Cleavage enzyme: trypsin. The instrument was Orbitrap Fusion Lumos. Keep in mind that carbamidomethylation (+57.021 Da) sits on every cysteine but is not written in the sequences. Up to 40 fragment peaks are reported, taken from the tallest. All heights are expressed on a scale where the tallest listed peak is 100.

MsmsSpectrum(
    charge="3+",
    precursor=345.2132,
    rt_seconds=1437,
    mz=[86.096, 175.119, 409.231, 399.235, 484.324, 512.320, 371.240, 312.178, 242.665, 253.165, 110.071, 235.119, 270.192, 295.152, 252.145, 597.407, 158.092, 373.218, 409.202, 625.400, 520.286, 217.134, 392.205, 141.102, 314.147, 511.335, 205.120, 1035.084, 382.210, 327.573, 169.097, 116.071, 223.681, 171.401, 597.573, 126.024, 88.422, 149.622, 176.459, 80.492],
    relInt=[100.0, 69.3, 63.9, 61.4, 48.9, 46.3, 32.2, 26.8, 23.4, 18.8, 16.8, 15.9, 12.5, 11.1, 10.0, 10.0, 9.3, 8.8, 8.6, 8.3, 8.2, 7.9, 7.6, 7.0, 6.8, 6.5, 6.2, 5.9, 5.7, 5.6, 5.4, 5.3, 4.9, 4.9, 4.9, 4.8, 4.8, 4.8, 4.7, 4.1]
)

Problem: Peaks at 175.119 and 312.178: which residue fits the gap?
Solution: Observed difference: 137.059. Matching residue: histidine (H). Residue mass: 137.059.

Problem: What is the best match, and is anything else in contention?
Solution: IRELLPHR
Certainty: 99%

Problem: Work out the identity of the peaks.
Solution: y1 +R at 175.119, y2 +H at 312.178, y3 +P at 409.231, y3(2+) at 205.120, b2 +IR at 270.192, b3 +E at 399.235, b4 +L at 512.320, b5 +L at 625.400, y1-17 at 158.092, y2-17 at 295.152, y3-17 at 392.205, b2-17 at 253.165, b3-17 at 382.210, a3 at 371.240, a4 at 484.324, a5 at 597.407, internal-PH at 235.119, imm(L/I) at 86.096, imm(H) at 110.071

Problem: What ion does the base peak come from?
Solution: The identity of the m/z 86.096 peak is imm(L/I): the immonium ion of leucine or isoleucine.